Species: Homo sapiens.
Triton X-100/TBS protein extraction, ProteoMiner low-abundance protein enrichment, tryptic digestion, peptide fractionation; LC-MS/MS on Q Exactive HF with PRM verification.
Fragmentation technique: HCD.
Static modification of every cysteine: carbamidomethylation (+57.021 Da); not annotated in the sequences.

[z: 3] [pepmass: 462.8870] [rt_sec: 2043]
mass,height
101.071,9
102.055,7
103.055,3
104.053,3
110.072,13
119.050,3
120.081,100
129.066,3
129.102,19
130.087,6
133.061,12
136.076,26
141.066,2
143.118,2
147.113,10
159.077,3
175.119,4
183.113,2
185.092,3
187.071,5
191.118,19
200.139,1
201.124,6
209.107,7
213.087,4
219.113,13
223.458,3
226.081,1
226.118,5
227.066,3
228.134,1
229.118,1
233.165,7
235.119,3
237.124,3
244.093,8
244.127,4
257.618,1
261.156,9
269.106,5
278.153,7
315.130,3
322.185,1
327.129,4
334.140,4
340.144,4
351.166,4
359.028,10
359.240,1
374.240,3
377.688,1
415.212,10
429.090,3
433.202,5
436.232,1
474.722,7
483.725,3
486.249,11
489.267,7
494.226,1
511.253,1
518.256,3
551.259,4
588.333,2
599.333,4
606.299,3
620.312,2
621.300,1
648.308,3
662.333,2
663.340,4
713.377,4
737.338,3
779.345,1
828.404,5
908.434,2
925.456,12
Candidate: FADQPDNIAHMK 99%
Theoretical neutral mass: 1385.6398 Da
Matched intensity: 63%
Marked peaks:
Imm-Q	101.071
Imm-M	104.053
Imm-H	110.072
Imm-F	120.081
y1-H2O	129.102
y1-NH3	130.087
y1	147.113
internal AD-CO	159.077
internal PD-CO	185.092
internal AD	187.071
a2	191.118
internal NI-CO	200.139
internal PD	213.087
b2	219.113
internal QP	226.118
internal NI	228.134
internal DQ	244.093
internal HM	269.106
y2	278.153
internal ADQ	315.130
internal IAH	322.185
internal PDN	327.129
b3	334.140
internal AHM	340.144
y3	415.212
internal NIAH	436.232
y4	486.249
internal PDNIA	511.253
y9-H2O(2+)	518.256
y5	599.333
internal PDNIAH	648.308
y6	713.377
y7	828.404
y8-NH3	908.434
y8	925.456